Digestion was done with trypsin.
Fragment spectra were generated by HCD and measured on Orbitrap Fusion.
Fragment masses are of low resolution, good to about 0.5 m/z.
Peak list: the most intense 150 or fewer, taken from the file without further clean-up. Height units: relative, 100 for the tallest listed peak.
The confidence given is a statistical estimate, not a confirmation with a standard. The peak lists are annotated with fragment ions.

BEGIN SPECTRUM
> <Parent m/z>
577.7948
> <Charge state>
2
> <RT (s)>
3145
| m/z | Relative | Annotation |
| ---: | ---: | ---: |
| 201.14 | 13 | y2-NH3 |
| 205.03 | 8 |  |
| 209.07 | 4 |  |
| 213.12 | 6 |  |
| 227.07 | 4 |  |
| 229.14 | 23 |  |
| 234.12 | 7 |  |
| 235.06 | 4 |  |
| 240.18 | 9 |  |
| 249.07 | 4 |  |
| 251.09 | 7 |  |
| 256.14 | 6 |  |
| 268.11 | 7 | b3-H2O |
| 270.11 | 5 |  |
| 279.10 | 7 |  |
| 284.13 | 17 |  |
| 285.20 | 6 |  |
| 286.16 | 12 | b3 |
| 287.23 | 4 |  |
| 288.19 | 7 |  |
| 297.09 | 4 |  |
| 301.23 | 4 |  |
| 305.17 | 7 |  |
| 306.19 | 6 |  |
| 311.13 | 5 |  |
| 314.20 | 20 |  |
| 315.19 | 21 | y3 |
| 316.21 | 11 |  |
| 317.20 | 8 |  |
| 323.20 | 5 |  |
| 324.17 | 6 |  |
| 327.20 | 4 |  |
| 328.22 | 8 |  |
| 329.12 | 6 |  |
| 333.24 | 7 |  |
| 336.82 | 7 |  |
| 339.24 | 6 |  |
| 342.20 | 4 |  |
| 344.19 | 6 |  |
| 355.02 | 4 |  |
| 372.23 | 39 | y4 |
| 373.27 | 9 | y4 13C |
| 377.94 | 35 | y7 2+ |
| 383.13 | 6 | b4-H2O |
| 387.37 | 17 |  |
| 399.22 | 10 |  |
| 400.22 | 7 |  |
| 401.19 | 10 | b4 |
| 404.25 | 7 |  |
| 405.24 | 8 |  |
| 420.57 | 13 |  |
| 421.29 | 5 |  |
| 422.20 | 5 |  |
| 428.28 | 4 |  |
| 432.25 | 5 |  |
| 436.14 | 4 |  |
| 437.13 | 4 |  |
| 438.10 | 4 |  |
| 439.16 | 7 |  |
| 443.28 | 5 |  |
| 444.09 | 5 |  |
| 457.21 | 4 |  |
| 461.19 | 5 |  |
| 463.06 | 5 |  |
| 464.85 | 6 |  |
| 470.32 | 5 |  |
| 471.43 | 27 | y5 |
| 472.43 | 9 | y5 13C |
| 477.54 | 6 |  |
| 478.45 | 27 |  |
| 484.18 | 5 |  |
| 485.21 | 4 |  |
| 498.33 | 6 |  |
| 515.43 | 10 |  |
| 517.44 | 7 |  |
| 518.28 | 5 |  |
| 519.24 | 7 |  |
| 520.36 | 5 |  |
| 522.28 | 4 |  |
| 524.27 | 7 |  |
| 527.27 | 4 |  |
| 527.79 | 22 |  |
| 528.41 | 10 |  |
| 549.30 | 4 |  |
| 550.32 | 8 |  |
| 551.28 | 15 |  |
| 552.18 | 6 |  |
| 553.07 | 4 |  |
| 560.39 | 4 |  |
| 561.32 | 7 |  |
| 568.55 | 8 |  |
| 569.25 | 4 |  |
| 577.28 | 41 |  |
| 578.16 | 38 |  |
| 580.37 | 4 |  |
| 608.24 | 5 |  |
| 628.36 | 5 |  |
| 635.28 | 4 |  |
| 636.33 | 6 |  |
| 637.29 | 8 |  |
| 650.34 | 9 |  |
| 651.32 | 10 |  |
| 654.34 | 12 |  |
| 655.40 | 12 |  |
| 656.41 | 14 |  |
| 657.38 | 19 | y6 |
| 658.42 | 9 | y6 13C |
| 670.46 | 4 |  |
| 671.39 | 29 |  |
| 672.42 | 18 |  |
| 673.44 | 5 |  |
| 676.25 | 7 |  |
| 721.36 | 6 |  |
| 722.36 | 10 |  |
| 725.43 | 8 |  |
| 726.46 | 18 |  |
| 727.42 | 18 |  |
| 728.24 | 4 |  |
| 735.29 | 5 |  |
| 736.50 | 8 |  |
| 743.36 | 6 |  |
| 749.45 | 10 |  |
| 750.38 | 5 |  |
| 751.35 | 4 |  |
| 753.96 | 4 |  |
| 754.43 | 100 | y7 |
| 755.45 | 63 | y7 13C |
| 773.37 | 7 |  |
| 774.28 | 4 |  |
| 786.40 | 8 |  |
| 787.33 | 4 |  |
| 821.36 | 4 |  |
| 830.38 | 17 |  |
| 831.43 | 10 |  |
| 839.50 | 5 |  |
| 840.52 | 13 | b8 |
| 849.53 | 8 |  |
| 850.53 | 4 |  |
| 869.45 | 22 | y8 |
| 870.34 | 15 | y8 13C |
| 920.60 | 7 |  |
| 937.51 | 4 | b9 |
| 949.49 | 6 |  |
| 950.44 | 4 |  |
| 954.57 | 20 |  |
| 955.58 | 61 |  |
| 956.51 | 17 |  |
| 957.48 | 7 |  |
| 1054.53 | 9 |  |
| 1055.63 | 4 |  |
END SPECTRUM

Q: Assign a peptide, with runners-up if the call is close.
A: GDLDPWVGPAK [0.99]

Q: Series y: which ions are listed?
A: y3, y4, y5, y6, y7 and y8.

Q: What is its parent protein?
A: Alpha/beta-Hydrolases superfamily protein (C7A10.830, O23227), residues 314 to 324; number of other genes with the same peptide: 3.

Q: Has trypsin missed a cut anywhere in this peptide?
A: Zero.